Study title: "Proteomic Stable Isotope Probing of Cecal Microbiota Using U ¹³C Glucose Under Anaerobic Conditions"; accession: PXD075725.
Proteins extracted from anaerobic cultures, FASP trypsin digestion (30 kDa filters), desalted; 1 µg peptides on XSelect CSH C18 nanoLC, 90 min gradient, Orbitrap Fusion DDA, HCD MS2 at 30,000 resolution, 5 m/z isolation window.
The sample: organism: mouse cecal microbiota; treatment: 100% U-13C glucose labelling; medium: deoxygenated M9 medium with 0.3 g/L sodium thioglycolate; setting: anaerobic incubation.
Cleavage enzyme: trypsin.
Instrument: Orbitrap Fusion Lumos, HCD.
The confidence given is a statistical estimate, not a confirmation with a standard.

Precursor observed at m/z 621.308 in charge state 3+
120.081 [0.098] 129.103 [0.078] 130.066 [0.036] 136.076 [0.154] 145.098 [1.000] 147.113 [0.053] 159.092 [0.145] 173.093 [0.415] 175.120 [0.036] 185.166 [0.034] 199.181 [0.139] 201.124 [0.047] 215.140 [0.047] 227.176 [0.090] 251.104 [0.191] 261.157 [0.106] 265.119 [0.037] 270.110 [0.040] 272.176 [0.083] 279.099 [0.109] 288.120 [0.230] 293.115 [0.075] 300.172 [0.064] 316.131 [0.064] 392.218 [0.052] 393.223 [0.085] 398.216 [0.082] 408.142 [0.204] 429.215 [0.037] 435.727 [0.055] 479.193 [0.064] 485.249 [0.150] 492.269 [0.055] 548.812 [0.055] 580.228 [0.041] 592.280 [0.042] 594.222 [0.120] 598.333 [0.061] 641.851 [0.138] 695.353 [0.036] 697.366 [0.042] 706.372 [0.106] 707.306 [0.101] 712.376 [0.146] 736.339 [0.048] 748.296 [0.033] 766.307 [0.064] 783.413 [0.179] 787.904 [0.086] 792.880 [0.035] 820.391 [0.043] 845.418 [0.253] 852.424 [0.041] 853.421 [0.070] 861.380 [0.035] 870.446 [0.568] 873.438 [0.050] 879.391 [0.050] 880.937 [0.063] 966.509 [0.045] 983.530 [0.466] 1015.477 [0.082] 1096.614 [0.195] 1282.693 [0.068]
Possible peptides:
1. TADYEWLLSANLSHNK, 99%
Modifications: none | Formula: C83H124N22O27 | Matched intensity: 90% | Bond coverage: 15 of 15 | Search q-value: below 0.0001 | Neutral mass: 1860.902 Da
Ions assigned:
mz,ion
147.113,y1
261.157,y2
398.216,y3
485.249,y4
598.333,y5
712.376,y6
783.413,y7
870.446,y8
435.727,y8^2
983.530,y9
492.269,y9^2
1096.614,y10
548.812,y10^2
1282.693,y11
641.851,y11^2
706.372,y12^2
787.904,y13^2
845.418,y14^2
880.937,y15^2
173.093,b2
288.120,b3
580.228,b5
766.307,b6
879.391,b7
129.103,y1-H2O
695.353,y6-NH3
853.421,y8-NH3
966.509,y9-NH3
697.366,y12-H2O^2
270.110,b3-H2O
748.296,b6-H2O
861.380,b7-H2O
792.880,b14-NH3^2
145.098,a2
199.181,internal LL-CO
201.124,internal LS
227.176,internal LL
251.104,internal DY-CO
265.119,internal YE-CO
272.176,internal WL-CO
279.099,internal DY
293.115,internal YE
300.172,internal WL
316.131,internal EW
408.142,internal DYE
429.215,internal EWL
479.193,internal YEW
592.280,internal YEWL
594.222,internal DYEW
136.076,Imm-Y
159.092,Imm-W